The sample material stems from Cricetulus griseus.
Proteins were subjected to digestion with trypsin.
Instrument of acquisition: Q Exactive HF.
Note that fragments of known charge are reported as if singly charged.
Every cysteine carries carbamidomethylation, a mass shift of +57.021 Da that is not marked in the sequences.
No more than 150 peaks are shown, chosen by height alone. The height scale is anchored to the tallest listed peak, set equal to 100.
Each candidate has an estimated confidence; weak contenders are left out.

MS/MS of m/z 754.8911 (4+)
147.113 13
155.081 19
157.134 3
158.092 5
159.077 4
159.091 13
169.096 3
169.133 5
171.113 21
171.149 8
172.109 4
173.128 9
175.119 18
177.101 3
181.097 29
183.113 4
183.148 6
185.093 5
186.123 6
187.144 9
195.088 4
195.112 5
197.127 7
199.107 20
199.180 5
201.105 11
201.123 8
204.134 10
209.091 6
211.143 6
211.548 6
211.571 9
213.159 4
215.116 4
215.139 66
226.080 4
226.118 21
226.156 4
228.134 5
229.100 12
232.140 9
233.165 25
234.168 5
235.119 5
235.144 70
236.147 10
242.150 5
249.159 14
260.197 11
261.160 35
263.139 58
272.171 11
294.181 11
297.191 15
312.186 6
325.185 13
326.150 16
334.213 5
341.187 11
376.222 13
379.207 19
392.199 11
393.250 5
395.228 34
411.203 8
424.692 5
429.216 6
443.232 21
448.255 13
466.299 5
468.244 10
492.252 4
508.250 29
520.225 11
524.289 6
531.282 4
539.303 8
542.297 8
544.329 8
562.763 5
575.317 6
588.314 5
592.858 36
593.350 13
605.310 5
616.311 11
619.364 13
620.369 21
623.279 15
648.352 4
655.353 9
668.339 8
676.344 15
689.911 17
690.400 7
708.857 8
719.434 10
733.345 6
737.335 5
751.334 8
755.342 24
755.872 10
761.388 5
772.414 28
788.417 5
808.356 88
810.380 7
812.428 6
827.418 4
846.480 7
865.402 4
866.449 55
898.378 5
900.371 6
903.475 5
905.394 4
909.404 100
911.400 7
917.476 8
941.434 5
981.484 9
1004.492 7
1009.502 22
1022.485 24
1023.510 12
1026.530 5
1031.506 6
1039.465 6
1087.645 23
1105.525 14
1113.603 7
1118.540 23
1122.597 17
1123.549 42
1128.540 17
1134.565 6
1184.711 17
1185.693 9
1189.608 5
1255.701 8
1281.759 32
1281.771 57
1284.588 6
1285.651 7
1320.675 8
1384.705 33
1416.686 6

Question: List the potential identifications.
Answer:
1. VYIYLQHPAGIEPTPTLTLTGQDEFGR (confidence 99%)

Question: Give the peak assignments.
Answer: 158.092 y1-NH3 | 175.119 y1 | 215.116 y2-NH3 | 226.118 internal PAG | 232.140 y2 | 235.144 a2 | 236.147 a2 isotope | 242.150 internal AGI | 263.139 b2 | 376.222 b3 | 379.207 y3 | 468.244 internal PAGIE | 508.250 y4 | 623.279 y5 | 708.857 y13-H2O++ | 751.334 y6 | 808.356 y7 | 909.404 y8 | 917.476 b7 | 1022.485 y9 | 1105.525 y10-H2O